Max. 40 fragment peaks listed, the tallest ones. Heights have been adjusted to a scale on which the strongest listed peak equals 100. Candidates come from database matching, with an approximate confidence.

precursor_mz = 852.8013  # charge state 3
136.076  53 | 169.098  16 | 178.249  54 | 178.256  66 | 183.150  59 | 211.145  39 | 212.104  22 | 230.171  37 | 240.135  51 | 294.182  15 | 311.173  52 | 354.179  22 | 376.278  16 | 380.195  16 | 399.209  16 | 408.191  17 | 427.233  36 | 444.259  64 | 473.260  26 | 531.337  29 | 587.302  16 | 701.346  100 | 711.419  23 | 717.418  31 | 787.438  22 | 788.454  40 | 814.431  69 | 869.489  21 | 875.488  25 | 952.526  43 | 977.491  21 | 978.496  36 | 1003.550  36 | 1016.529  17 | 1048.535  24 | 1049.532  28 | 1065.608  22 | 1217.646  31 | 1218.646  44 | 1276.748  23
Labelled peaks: 444.26 is y4, 711.42 is y7, 869.49 is y9, 1016.53 is y10, 531.34 is b3, 717.42 is b4, 788.45 is b5, 875.49 is b6, 1003.55 is b8, 1217.65 is b10, 427.23 is y4-NH3, 952.53 is y10-CH4SO, 1065.61 is y11-CH4SO, 1048.54 is y21-NH3^2+, 230.17 is tag ion, 1218.65 is b10 13C
Best match: [+229.1629]-ITSWASAGVDPLIM[+15.9949]GTGPIPATR (very likely)
Modifications: a TMT 6/10/11-plex tag on the N-terminus and oxidation on M14
Molecular formula: C111[13C]4H187N28[15N]O34S
Theoretical neutral mass: 2555.3620 Da
Mass error: +7.8 ppm
Matched intensity: 38%
Bonds covered: 10 of 22
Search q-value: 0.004
From protein: Acetyl-CoA acetyltransferase (Dhaf_2857, B8FXG1)
Protein positions: 276-298
Organism: Desulfitobacterium hafniense
Precursor neutral mass: 2555.382 Da
Order not shown by the fragments: I1-S3, A7-G8, V9-D10, P11-I13, G15-T16, G17-I19, P20-R23

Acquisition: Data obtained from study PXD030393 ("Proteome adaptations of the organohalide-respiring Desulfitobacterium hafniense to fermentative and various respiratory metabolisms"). The biological source of the sample is Desulfitobacterium hafniense DCB-2. Sample details: strain: DCB-2; material: cells; extract: OFF-Gel peptide fraction; fraction: 07. The peptides result from digestion with trypsin. Recorded with HCD fragmentation (instrument: Orbitrap Fusion Lumos).